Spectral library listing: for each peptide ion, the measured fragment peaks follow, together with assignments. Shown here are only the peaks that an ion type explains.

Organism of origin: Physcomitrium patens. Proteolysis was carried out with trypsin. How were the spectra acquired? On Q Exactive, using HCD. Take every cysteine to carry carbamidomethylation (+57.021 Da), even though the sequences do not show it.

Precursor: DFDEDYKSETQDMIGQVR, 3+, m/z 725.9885
101.07 3 Q immonium
104.05 5 M immonium
120.08 26 F immonium
136.08 17 Y immonium
175.12 11 y1
217.08 6 internal SE
235.11 100 a2
244.09 5 internal QD
245.08 10 internal DE
263.10 22 b2
274.19 6 y2
292.16 6 internal YK
345.14 6 internal TQD
360.10 11 internal DED
378.13 10 b3
442.24 4 y4-NH3
459.27 58 y4
523.17 4 internal DEDY
572.35 31 y5
696.35 7 y12++
703.40 17 y6
737.28 3 b12++
777.88 6 y13++
778.38 10 y13++ isotope
818.43 22 y7
835.39 8 y14++
899.92 5 y15++
929.44 3 y8-NH3
946.48 7 y8
957.43 11 y16++
1047.52 8 y9
1129.42 5 b9
1263.60 15 y11
1391.69 4 y12
Confidence in the match: 99%

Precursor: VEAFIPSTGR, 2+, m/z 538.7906
102.06 7 E immonium
120.08 33 F immonium
175.12 11 y1
189.09 6 internal ST
201.12 33 a2
219.11 9 internal AF
229.12 44 b2
259.14 8 y5++
300.15 24 b3
348.15 6 internal EAF
447.23 6 b4
480.24 5 y9-H2O++
517.27 100 y5
630.36 21 y6
777.42 15 y7
848.47 39 y8
Confidence in the match: 99%

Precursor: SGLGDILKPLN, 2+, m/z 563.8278
133.06 54 y1
145.06 27 b2
258.15 44 b3
286.14 81 internal LGD
343.20 100 y3
399.22 51 internal LGDI
471.29 31 y4
697.46 23 y6
869.51 43 y8
Confidence in the match: 99%